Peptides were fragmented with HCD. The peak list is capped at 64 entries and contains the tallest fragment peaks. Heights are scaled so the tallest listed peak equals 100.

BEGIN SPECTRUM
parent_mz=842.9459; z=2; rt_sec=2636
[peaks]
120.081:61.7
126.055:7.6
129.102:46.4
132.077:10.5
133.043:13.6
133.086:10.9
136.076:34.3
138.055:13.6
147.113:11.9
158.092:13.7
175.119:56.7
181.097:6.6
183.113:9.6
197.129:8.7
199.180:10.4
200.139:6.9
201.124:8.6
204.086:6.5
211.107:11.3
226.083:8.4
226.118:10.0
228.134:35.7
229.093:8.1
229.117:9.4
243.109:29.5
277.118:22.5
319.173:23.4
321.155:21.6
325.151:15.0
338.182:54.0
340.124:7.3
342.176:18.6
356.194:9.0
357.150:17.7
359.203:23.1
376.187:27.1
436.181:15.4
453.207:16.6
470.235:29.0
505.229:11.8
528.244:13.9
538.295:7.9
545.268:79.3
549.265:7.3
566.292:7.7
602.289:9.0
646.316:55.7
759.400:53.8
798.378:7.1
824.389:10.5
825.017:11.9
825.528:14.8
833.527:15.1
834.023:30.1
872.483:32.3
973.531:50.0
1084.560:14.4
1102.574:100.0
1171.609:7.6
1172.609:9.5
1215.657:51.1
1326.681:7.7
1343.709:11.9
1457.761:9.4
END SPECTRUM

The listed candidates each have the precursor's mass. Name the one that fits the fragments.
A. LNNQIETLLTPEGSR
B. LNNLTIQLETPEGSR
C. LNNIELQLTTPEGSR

A, i.e. LNNQIETLLTPEGSR. b and y ions matched to peaks: 14 for A, 8 for B and 8 for C.

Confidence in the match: 99%
Ions assigned:
m/z 158.092: y1-NH3
m/z 175.119: y1
m/z 200.139: a2
m/z 211.107: b2-NH3
m/z 228.134: b2
m/z 229.093: int. NN
m/z 243.109: int. NQ
m/z 319.173: y3
m/z 325.151: b3-NH3
m/z 342.176: b3
m/z 356.194: int. NQI
m/z 357.150: int. NNQ
m/z 453.207: b4-NH3
m/z 470.235: b4
m/z 528.244: y5-NH3
m/z 545.268: y5
m/z 566.292: b5-NH3
m/z 646.316: y6
m/z 759.400: y7
m/z 872.483: y8
m/z 973.531: y9
m/z 1084.560: y10-H2O
m/z 1102.574: y10
m/z 1215.657: y11
m/z 1326.681: y12-NH3
m/z 1343.709: y12
m/z 1457.761: y13